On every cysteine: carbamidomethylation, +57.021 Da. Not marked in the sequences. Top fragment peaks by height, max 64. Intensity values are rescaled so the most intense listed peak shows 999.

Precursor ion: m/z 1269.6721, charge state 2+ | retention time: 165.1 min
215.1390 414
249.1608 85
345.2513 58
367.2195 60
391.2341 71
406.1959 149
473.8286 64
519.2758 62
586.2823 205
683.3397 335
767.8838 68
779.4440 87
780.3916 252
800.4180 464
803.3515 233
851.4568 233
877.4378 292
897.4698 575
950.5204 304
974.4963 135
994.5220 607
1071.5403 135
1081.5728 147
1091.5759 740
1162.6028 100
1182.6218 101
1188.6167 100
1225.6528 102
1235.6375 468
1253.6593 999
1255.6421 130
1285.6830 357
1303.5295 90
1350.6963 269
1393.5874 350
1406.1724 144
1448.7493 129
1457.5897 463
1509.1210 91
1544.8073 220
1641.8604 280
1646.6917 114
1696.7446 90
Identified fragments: {"y2": 215.1390, "y7": 800.4180, "y8": 897.4698, "y9": 994.5220, "y10": 1091.5759, "y11": 1188.6167, "y12": 1285.6830, "b7": 851.4568, "b8": 950.5204, "b9": 1081.5728, "b10": 1182.6218, "b11": 1253.6593, "b12": 1350.6963, "b14": 1544.8073, "b15": 1641.8604, "b21++": 1162.6028, "b11-H2O": 1235.6375, "a11": 1225.6528, "int. PPPV": 391.2341, "int. PPVYE": 586.2823, "int. PPPVYE": 683.3397}
First choice: TKEELHLVMTAPPPPPPPVYEPV (99%)
Modified residues: none | Elemental formula: C119H184N26O33S | Calculated monoisotopic mass: 2537.3240 Da | Precursor error: +2.2 ppm | Explained intensity: 68% | From protein: Ezrin (EZR, P15311)

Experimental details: The sample originates from Homo sapiens. Recorded for this sample: material: peripheral blood mononuclear cell nuclear extract; treatment: none (nuclear proteome); extract: nuclear extract, FASP digest; method: label-free, SAX fractionation; fraction: SAX pH 4. The data were collected using HCD fragmentation.